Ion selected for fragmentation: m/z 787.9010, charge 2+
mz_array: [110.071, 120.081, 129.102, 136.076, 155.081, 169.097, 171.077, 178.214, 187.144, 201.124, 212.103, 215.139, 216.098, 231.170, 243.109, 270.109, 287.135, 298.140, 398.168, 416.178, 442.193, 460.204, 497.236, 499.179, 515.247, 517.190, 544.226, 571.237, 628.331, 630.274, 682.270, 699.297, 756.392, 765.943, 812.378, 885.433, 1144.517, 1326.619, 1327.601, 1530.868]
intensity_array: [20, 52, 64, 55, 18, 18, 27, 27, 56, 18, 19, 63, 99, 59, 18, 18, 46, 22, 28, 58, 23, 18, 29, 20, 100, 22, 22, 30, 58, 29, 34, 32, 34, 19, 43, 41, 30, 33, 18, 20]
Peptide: SQAEVIQEGSDVTLV
Conf.: 0.99
Formula: C66H111N17O27
Monoisotopic mass: 1573.7835 Da
Error: +2.5 ppm
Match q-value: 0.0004
Protein: 2-oxoisovalerate dehydrogenase subunit beta, mitochondrial (BCKDHB, P21953)
Neutral mass: 1573.787 Da
Explained peaks:
187.144: int. TL-CO
201.124: int. VT
215.139: int. TL
216.098: b2
231.170: y2
270.109: b3-NH3
287.135: b3
398.168: b4-H2O
416.178: b4
497.236: b5-H2O
515.247: b5
628.331: b6
756.392: b7
885.433: b8
1144.517: b11
1326.619: b13-H2O
1327.601: b13-NH3

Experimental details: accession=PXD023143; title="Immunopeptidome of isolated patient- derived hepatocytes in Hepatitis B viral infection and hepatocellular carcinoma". The sample material stems from Homo sapiens. The sample: extract: HLA-I bound peptides (immunoprecipitation). The workflow contained no protease digestion step. Fragmentation by HCD; spectra measured on Orbitrap Fusion Lumos.